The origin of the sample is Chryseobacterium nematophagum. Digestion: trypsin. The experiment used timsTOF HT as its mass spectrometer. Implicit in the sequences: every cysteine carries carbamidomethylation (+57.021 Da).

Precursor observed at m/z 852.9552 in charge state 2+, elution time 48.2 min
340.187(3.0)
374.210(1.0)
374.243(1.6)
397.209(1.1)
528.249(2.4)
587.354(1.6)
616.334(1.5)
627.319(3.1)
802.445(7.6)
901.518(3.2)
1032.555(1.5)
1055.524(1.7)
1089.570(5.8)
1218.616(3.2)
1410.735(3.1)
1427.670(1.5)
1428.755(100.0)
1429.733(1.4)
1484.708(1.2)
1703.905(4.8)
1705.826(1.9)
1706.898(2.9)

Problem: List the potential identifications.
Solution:
1) YIPIEGMVSQNVLNK [0.99]

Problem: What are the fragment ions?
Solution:
mz,ion
1428.755,y13
802.445,y7
1089.570,y10
1218.616,y11
901.518,y8
627.319,int(PIEGMV)
1410.735,y13-H2O
340.187,int(PIE)
528.249,int(PIEGM)
374.243,y3
587.354,y5
616.334,b5
1032.555,y9
397.209,int(PIEG)
374.210,b3

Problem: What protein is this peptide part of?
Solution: Uncharacterized protein (D1631_02835, A0A3M7TBQ4), residues 170 to 184 (shared; other genes: 1).

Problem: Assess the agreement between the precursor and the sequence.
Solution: That is an error of +2.5 ppm, since the calculated m/z is 852.9531.